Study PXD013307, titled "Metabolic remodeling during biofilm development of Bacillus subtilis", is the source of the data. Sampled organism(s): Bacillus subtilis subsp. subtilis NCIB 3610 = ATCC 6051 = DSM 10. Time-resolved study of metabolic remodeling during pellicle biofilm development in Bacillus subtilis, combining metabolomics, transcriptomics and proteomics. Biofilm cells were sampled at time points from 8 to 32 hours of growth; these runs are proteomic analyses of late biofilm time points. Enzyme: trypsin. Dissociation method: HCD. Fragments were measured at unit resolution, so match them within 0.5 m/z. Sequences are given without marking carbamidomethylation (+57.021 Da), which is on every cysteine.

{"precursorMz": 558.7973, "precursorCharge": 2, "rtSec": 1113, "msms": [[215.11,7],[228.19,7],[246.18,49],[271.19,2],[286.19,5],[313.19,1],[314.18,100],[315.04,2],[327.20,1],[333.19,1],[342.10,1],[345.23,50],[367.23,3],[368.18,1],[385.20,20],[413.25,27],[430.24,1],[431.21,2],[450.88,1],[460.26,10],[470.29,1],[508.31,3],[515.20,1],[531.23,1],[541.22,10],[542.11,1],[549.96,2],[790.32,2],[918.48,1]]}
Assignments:
508.31  y10++
549.96  p-H2O++
Hits: {"TPQSTSPVTAK": 0.90}
Elemental formula: C47H81N13O18; Theoretical neutral mass: 1115.5823 Da; Precursor error: -2.0 ppm; Explained intensity: 2%; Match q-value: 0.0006; From protein: Uncharacterized lipoprotein YqgU (yqgU, P54498); Protein positions: 248-258; Taxon: Bacillus subtilis; Measured neutral mass: 1115.580 Da; Order not shown by the fragments: P2-K11